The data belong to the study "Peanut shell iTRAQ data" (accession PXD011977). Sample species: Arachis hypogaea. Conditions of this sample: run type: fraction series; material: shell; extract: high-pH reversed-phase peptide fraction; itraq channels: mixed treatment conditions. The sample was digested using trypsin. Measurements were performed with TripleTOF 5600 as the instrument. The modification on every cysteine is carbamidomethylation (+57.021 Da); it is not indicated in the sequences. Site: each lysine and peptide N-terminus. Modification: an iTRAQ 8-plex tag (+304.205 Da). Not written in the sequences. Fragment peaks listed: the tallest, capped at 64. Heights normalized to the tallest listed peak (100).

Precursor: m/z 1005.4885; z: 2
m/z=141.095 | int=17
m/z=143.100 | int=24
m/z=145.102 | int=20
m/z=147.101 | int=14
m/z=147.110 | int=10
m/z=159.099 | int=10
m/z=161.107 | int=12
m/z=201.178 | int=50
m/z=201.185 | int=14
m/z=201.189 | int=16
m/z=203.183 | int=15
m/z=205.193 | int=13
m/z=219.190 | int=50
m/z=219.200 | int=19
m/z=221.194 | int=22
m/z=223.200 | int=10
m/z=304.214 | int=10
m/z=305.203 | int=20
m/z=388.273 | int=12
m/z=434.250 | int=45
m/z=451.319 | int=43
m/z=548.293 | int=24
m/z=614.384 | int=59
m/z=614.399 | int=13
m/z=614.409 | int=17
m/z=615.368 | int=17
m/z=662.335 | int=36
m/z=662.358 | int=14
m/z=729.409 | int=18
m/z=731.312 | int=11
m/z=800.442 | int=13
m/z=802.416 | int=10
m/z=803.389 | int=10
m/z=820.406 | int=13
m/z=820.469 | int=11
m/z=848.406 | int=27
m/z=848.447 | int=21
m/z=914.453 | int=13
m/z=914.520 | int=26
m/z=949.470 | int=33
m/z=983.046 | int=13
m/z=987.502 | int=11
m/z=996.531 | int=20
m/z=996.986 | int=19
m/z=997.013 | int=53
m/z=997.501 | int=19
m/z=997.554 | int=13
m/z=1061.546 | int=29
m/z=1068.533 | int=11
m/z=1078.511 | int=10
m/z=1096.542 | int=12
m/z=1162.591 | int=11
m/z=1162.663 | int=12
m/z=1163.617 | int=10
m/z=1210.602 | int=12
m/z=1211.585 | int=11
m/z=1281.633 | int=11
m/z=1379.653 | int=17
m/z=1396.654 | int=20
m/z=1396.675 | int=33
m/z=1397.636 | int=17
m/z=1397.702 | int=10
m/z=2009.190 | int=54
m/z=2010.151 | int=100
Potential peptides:
- ENNWTFNADYK (99%)
Modified residues: only the fixed ones; Elemental formula: C77[13C]14H132N22[15N]2O27; Mass error: -23.9 ppm; Share of listed intensity explained: 31%; Cleavages seen: 10 of 10; Neutral mass: 2008.962 Da
Identified fragments: 614.384 is y2, 434.250 is b1, 451.319 is y1, 662.335 is b3, 949.470 is b5, 1061.546 is y6, 848.406 is b4, 548.293 is b2, 1396.654 is b9, 996.986 is precursor-NH3 2+, 729.409 is y3, 800.442 is y4, 1210.602 is b7, 1096.542 is b6, 1162.591 is y7, 1281.633 is b8, 1078.511 is b6-H2O